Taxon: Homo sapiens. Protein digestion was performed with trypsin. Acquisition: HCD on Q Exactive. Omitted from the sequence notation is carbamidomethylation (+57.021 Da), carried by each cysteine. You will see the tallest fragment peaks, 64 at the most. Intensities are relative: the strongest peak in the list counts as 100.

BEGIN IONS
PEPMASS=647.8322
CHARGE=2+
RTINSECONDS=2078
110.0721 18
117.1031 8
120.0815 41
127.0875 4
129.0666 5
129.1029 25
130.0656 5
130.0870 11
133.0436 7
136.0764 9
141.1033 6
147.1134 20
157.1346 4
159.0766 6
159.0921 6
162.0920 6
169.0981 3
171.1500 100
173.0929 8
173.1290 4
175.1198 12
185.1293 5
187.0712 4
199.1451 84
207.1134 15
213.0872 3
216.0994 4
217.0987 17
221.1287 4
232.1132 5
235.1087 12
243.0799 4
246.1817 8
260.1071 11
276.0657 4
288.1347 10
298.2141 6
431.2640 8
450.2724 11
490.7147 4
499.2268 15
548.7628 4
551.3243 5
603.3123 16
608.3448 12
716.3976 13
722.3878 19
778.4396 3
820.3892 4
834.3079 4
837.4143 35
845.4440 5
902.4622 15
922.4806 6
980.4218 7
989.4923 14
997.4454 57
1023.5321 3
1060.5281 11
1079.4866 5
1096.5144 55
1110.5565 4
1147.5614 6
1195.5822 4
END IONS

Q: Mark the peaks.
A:
mz,ion
147.1134,y(1) +K
246.1817,y(2) +V
450.2724,y(4) +GF
551.3243,y(5) +T
608.3448,y(6) +G
722.3878,y(7) +N
837.4143,y(8) +D
997.4454,y(9) +C
499.2268,y(9)²⁺
1096.5144,y(10) +V
548.7628,y(10)²⁺
1195.5822,y(11) +V
199.1451,b(2) +VV
298.2141,b(3) +V
129.1029,y(1)-H2O
130.0870,y(1)-NH3
820.3892,y(8)-NH3
980.4218,y(9)-NH3
490.7147,y(9)-NH3²⁺
1079.4866,y(10)-NH3
171.1500,a(2)
159.0766,GT internal
216.0994,GTG internal
232.1132,VC-CO internal
260.1071,VC internal
276.0657,CD internal
120.0815,F immonium
133.0436,C(cam) immonium

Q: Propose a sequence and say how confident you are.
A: VVVCDNGTGFVK (prob. 99%)